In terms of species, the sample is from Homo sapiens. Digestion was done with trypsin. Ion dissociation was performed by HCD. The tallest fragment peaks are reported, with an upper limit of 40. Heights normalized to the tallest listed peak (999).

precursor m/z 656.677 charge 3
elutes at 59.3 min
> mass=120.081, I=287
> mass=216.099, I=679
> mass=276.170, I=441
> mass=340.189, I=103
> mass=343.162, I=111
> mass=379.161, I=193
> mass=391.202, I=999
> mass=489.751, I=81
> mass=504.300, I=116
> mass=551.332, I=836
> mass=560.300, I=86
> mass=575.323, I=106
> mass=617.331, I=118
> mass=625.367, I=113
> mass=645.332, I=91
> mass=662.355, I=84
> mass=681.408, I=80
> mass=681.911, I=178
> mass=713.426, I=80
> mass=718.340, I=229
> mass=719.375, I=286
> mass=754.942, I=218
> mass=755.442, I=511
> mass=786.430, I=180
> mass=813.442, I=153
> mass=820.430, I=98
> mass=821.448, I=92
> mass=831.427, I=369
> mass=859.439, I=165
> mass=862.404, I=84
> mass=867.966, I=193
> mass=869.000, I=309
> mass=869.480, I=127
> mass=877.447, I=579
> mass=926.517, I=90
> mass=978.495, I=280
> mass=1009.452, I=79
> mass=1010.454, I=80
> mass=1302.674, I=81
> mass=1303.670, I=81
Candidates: {"SQYPEIIFLGTGSAIPM[+15.9949]K": "99%"}
Modifications: oxidation on M17
Molecular formula: C90H142N20O27S
Matched intensity: 59%
Protein's organism: Homo sapiens
Assignments:
* 120.08 = immonium F
* 216.10 = b2+
* 340.19 = PEI internal
* 379.16 = b3+
* 391.20 = y3+
* 560.30 = y11-H2O++
* 575.32 = y5+
* 617.33 = y12-NH3++
* 645.33 = y6-NH3+
* 662.36 = y6+
* 713.43 = PEIIFL internal
* 718.34 = b6+
* 719.38 = y7+
* 786.43 = y15-H2O++
* 813.44 = y9-CH4SO+
* 820.43 = y8+
* 831.43 = b7+
* 859.44 = y9-H2O+
* 867.97 = y16-H2O++
* 877.45 = y9+
* 978.50 = b8+